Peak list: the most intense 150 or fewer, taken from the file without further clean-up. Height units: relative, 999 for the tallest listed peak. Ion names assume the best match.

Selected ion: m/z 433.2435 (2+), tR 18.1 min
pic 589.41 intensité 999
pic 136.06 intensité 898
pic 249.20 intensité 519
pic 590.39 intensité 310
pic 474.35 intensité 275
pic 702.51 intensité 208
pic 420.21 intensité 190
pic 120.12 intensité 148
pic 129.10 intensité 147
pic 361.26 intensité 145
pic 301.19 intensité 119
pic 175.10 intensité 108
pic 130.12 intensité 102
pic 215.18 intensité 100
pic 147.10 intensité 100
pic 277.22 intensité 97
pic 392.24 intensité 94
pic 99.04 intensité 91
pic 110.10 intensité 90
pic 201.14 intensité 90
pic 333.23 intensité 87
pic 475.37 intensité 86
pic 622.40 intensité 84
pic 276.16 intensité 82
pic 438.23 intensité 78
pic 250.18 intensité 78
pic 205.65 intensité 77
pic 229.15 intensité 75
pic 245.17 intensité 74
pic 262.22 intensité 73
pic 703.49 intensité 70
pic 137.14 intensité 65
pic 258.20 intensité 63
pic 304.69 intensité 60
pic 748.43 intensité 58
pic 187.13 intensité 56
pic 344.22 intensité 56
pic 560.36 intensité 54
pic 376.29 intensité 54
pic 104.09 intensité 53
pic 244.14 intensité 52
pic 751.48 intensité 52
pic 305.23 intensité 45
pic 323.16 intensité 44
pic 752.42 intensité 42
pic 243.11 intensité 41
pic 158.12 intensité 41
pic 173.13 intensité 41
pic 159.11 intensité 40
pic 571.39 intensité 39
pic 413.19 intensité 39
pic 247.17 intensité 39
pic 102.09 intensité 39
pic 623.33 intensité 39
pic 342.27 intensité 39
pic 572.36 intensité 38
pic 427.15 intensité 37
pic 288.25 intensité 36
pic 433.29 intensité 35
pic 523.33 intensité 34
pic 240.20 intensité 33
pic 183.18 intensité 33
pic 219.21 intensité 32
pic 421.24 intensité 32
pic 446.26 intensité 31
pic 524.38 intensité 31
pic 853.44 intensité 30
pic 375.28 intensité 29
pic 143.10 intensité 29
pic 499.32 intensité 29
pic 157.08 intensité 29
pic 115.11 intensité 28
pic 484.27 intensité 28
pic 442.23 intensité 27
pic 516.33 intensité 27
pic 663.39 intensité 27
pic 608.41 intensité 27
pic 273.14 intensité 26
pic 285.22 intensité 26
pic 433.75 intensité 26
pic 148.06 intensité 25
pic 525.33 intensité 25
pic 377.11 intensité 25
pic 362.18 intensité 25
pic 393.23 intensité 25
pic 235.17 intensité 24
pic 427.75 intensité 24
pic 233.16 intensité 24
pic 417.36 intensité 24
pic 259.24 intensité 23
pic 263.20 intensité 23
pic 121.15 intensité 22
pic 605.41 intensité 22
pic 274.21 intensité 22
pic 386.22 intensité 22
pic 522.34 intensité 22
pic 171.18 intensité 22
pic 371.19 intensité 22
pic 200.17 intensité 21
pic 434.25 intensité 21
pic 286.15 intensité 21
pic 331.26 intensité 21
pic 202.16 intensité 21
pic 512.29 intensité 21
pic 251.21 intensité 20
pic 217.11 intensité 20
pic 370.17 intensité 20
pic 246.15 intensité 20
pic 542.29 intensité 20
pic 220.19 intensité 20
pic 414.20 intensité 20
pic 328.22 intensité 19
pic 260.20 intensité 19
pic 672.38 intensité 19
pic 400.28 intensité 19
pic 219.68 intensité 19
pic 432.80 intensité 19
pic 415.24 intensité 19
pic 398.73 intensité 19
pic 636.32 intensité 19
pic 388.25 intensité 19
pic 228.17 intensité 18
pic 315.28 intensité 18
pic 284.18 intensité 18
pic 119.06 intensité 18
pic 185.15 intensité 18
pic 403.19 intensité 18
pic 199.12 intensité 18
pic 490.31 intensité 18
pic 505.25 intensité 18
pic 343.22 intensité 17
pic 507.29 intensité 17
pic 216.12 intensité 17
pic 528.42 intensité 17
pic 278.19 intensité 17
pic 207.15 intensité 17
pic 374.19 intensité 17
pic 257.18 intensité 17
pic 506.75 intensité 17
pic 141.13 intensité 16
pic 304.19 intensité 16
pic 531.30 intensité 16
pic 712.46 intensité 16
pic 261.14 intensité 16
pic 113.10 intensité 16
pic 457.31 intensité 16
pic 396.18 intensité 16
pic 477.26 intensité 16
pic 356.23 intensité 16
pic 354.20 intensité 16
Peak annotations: y(1) 175.10, y(2) 262.22, y(3) 361.26, y(4) 474.35, y(5) 589.41, y(6) 702.51, b(2) 277.22, b(3) 392.24, y(1)-NH3 158.12, y(2)-NH3 245.17, y(3)-NH3 344.22, y(5)-H2O 571.39, a(2) 249.20, y(3) isotope 362.18, b(3) isotope 393.23, y(4) isotope 475.37, y(5) isotope 590.39, y(6) isotope 703.49
Top candidate: YLDIVSR 0.99
Elemental formula: C39H64N10O12; Monoisotopic mass: 864.4705 Da; Matched intensity: 36%; Backbone bonds with an ion: 6 of 6; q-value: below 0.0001; Protein's organism: Nitrosopumilus maritimus; Precursor neutral mass: 864.472 Da

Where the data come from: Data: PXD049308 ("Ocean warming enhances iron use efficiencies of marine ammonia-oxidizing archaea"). Material from Nitrosopumilus maritimus SCM1 was analysed. Conditions of this sample: strain: SCM1; material: whole cells; medium: trace metal clean medium with 1 mM ammonia. The proteins had been digested by trypsin. Tandem mass spectra were obtained on Orbitrap Fusion. MS2 resolution: low (0.5 m/z tolerance).